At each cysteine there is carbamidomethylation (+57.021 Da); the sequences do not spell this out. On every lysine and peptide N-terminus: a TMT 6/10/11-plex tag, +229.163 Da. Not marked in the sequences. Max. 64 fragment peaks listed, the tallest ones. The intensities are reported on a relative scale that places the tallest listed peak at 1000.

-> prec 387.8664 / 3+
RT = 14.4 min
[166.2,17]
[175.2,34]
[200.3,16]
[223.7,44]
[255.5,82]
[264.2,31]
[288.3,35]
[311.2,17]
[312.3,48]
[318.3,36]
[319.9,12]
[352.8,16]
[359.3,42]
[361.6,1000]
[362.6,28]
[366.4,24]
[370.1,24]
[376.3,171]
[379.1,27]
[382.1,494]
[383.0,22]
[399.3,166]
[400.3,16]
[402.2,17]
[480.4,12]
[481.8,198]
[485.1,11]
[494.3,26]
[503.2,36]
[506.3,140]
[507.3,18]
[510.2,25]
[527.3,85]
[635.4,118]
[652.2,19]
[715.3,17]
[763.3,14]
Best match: EFEQSHR
Confidence in the match: near certain, 99%
Runners-up: none close
Formula: C47[13C]4H77N14[15N]O16
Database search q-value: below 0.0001
Protein's organism: Mus musculus
Order not fixed by the main ion series: none
Ion assignments: 175.2 = y1+; 312.3 = y2+; 399.3 = y3+; 527.3 = y4+; 264.2 = y4++; 359.3 = b1+; 506.3 = b2+; 635.4 = b3+; 494.3 = b6++; 400.3 = y3+ isotope; 507.3 = b2+ isotope

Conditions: Sampled organism(s): Mus musculus. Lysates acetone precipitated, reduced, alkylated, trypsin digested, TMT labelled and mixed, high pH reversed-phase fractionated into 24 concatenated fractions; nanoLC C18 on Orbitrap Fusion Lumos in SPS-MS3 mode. Digestion enzyme: trypsin. Fragmentation technique: CID. Fragment masses are of low resolution, good to about 0.5 m/z.